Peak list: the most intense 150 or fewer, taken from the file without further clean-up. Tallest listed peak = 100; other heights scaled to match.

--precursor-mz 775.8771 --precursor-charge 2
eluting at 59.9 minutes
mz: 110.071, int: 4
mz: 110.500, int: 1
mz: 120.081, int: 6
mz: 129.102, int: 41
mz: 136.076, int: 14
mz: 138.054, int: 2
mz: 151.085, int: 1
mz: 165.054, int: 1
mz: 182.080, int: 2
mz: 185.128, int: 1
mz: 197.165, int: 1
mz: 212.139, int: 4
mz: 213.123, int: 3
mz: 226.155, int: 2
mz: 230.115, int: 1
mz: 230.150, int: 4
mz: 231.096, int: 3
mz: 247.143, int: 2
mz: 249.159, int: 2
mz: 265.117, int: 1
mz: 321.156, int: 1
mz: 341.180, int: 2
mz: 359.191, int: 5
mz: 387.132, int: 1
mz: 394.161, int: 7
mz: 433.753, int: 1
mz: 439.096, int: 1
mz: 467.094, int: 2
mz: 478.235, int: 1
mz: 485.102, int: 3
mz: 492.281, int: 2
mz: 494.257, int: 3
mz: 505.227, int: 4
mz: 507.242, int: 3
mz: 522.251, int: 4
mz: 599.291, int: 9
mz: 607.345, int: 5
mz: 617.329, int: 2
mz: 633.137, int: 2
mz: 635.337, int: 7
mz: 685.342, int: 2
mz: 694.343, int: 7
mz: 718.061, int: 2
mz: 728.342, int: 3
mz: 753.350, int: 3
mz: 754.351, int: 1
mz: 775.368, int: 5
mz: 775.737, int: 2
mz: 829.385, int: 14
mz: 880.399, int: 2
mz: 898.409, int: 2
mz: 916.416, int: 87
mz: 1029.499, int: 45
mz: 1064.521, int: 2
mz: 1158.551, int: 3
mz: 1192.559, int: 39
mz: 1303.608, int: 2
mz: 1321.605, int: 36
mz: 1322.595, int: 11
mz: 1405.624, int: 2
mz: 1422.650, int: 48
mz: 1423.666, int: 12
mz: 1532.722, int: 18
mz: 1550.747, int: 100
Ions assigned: [(182.08, "y1"), (599.29, "y4"), (728.34, "y5"), (829.39, "y6"), (916.42, "y7"), (1029.50, "y8"), (1192.56, "y9"), (1321.61, "y10"), (1422.65, "y11"), (230.15, "b2"), (359.19, "b3"), (522.25, "b4"), (635.34, "b5"), (685.34, "b11^2"), (321.16, "y2-17"), (898.41, "y7-18"), (1303.61, "y10-18"), (1405.62, "y11-17"), (212.14, "b2-18"), (213.12, "b2-17"), (341.18, "b3-18"), (505.23, "b4-17"), (617.33, "b5-18"), (494.26, "a4"), (607.35, "a5"), (1550.75, "p"), (231.10, "TE internal"), (394.16, "TEY internal"), (507.24, "TEYI internal"), (120.08, "immonium F"), (136.08, "immonium Y"), (1423.67, "y11 M+1")]
Ranked matches:
- KTEYISTEFNRY (prob. 99%)
Modified residues: none; Chemical formula: C70H103N17O23; Calculated monoisotopic mass: 1549.7413 Da; From protein: RNA polymerase II-associated factor 1 homolog (PAF1, Q8N7H5); Location: 133-144; Protein's organism: Homo sapiens; Measured neutral mass: 1549.740 Da

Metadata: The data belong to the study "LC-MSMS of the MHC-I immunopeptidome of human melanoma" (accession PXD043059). The sample analysed here came from Homo sapiens. Sample details: extract: MHC class I immunoprecipitated peptides. No enzymatic digestion preceded the measurement of these peptides. Data acquired on orbitrap.